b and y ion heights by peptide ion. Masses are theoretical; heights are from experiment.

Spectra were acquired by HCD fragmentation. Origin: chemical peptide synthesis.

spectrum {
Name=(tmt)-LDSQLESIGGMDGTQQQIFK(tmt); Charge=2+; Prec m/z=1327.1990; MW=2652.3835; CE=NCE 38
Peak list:
	343.254;28.0 (b1)
	376.276;74.0 (y1)
	458.281;100.0 (b2)
	523.344;72.0 (y2)
	545.313;21.0 (b3)
	636.428;35.0 (y3)
	673.372;66.0 (b4)
	764.487;20.0 (y4)
	786.456;35.0 (b5)
	892.545;15.0 (y5)
	915.498;60.0 (b6)
	1002.531;51.0 (b7)
	1020.604;6.0 (y6)
	1115.615;11.0 (b8)
	1172.636;8.0 (b9)
	1178.673;25.0 (y8)
	1229.657;9.0 (b10)
	1293.700;6.0 (y9)
	1475.725;9.0 (b12)
	1538.783;8.0 (y12)
}

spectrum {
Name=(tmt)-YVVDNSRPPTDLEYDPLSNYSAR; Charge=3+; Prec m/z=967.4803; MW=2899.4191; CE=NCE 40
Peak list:
	175.119;27.0 (y1)
	246.156;4.0 (y2)
	333.188;5.0 (y3)
	393.234;34.0 (b1)
	492.302;25.0 (b2)
	496.251;6.0 (y4)
	532.290;5.0 (b7++)
	591.370;10.0 (b3)
	593.280;4.0 (y10++)
	610.294;3.0 (y5)
	697.326;3.0 (y6)
	706.397;26.0 (b4)
	737.380;13.0 (b11++)
	793.922;2.0 (b12++)
	820.440;5.0 (b5)
	858.444;6.0 (b13++)
	907.472;100.0 (b6)
	997.489;9.0 (b15++)
	1022.490;3.0 (y9)
	1063.573;3.0 (b7)
	1427.680;5.0 (y12)
	1837.860;5.0 (y16)
}

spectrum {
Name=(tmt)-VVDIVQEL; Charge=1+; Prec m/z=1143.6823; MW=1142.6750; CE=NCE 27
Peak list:
	329.239;19.0 (b1)
	389.203;3.0 (y3)
	428.307;25.0 (b2)
	543.334;79.0 (b3)
	656.418;73.0 (b4)
	755.486;100.0 (b5)
	815.451;1.0 (y7)
	883.545;58.0 (b6)
	1012.588;71.0 (b7)
}

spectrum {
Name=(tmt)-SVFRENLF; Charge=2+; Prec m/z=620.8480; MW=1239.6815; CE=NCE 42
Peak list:
	166.086;23.0 (y1)
	279.170;12.0 (y2)
	317.202;51.0 (b1)
	360.224;25.0 (b4++)
	416.271;100.0 (b2)
	424.745;11.0 (b5++)
	481.766;29.0 (b6++)
	538.309;8.0 (b7++)
	563.339;75.0 (b3)
	825.425;13.0 (y6)
	924.494;13.0 (y7)
	962.526;8.0 (b6)
}